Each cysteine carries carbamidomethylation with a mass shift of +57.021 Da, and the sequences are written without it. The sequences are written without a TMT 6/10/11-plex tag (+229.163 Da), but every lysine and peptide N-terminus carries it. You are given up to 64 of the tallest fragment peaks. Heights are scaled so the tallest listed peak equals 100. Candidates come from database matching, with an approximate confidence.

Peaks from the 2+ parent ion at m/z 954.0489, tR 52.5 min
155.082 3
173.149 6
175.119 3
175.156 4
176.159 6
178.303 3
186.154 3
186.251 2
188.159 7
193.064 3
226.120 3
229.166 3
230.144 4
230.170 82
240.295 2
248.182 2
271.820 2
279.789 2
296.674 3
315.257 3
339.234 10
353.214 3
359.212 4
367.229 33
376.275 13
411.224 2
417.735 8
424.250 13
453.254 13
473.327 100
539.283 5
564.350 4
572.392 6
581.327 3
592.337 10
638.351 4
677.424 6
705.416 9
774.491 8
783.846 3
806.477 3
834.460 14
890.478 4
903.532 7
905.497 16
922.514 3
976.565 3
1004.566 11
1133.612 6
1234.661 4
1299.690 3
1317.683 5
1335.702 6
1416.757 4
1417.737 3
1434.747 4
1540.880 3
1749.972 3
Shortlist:
1. HGPALEAVETTVPK | near certain
Molecular formula: C80[13C]8H145N19[15N]2O25; Precursor error: -5.1 ppm; Share of listed intensity explained: 78%; Cleavages seen: 12 of 13; Observed mass: 1906.083 Da
Ions assigned: 155.082 GP internal, 226.120 GPA internal, 230.170 whole tag, 339.234 a_1, 367.229 b_1, 376.275 y_1, 411.224 PALE internal, 424.250 b_2, 453.254 b_7 2+, 473.327 y_2, 572.392 y_3, 581.327 PALEAV internal, 592.337 b_4, 677.424 a_5, 705.416 b_5, 774.491 y_5, 834.460 b_6, 903.532 y_6, 905.497 b_7, 1004.566 b_8, 1133.612 b_9, 1234.661 b_10, 1317.683 b_11-H2O, 1335.702 b_11, 1416.757 b_12-H2O, 1540.880 y_13

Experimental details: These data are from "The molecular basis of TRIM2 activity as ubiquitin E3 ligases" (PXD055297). Organisms in this study: Homo sapiens and Mus musculus. Recorded for this sample: method: TMT isobaric labelling, high pH reversed-phase fractionation, nanoLC-MS/MS DDA; fraction: fraction 10. Proteolysis: trypsin. Peptides were fragmented with HCD.